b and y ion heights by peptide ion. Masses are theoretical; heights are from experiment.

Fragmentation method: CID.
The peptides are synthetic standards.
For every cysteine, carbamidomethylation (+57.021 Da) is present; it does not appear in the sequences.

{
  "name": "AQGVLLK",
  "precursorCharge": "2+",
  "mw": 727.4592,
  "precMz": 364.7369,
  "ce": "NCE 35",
  "MZ": [582.361, 529.371, 472.349, 469.277, 373.281, 356.193, 329.218, 260.197, 257.124, 200.103, 147.113],
  "abundance": [3, 100, 4, 2, 5, 48, 9, 4, 2, 34, 4],
  "annotation": ["b6", "y5", "y4", "b5", "y3", "b4", "y6++", "y2", "b3", "b2", "y1"]
}

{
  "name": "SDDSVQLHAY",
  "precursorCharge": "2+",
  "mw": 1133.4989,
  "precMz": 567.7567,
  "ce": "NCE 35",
  "MZ": [953.432, 932.447, 882.395, 817.420, 745.336, 730.388, 632.252, 631.320, 524.241, 504.194, 503.261, 477.220, 466.727, 441.701, 405.125, 390.177, 318.093, 253.118, 203.066, 182.081],
  "abundance": [30, 26, 7, 15, 12, 19, 22, 56, 3, 23, 30, 100, 8, 2, 10, 30, 10, 6, 9, 18],
  "annotation": ["b9", "y8", "b8", "y7", "b7", "y6", "b6", "y5", "y9++", "b5", "y4", "b9++", "y8++", "b8++", "b4", "y3", "b3", "y2", "b2", "y1"]
}

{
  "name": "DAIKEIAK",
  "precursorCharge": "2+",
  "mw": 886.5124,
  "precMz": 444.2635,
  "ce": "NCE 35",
  "MZ": [741.414, 701.456, 670.377, 588.372, 557.293, 460.277, 428.250, 386.750, 371.211, 351.231, 331.234, 300.155, 294.689, 218.150, 187.071, 147.113],
  "abundance": [23, 32, 12, 85, 13, 29, 3, 100, 5, 56, 18, 8, 4, 10, 16, 15],
  "annotation": ["b7", "y6", "b6", "y5", "b5", "y4", "b4", "y7++", "b7++", "y6++", "y3", "b3", "y5++", "y2", "b2", "y1"]
}